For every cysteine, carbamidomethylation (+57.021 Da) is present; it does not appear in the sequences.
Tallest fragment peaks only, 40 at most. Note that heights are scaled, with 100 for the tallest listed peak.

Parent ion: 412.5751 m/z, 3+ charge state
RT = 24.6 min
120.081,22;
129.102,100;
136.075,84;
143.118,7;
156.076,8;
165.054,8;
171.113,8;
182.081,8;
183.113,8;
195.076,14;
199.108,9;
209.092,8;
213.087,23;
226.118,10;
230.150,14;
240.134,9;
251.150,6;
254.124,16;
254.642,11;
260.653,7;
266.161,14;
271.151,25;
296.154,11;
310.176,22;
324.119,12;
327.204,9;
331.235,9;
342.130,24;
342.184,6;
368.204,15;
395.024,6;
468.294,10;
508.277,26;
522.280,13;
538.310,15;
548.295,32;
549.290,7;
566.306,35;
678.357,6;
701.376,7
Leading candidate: LNKDSPLHKAL [0.60]; alternatively none of these [0.40]
Peak labels: 331.24 (y_3) | 468.29 (y_4)

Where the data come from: Species of origin: Homo sapiens. Digest: chymotrypsin. MS/MS on Orbitrap Eclipse, fragmentation by HCD.